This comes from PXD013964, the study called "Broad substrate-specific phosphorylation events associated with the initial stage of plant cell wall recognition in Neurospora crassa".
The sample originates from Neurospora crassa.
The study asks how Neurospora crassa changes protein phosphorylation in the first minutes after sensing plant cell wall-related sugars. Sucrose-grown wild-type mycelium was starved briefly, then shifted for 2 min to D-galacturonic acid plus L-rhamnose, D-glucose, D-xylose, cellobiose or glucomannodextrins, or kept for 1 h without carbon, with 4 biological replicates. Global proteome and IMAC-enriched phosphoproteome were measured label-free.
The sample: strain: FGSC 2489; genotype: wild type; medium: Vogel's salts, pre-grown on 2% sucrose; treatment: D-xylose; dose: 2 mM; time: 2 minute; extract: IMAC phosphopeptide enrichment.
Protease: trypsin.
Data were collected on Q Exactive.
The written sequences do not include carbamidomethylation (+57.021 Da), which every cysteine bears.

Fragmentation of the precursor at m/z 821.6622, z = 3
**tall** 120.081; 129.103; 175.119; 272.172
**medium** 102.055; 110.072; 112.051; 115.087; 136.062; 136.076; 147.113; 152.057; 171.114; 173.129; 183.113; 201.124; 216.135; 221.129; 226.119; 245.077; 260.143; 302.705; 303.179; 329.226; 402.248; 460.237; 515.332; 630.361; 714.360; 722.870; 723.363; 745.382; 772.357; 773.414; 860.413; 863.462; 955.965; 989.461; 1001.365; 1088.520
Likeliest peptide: KDEAEDES(+79.97)DFEVEDDDIVQR
Probability correct: 0.99
Competing matches: none found
Elemental formula: C97H148N25O48P; Precursor mass error: +0.1 ppm; Matched intensity: 42%; Backbone bonds with an ion: 9 of 19; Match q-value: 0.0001; Source protein: Pre-rRNA processing protein Esf1 (NCU04485, Q7RYC2); Taxon: Neurospora crassa; Measured neutral mass: 2461.965 Da; Stretches of unproven order: K1-E11
Explained peaks: 102.055: E immonium, 120.081: F immonium, 175.119: y1, 216.135: a2, 226.119: b2-H2O, 303.179: y2, 402.248: y3, 515.332: y4, 630.361: y5, 745.382: y6, 860.413: y7, 989.461: y8, 1001.365: b9-H3PO4, 1088.520: y9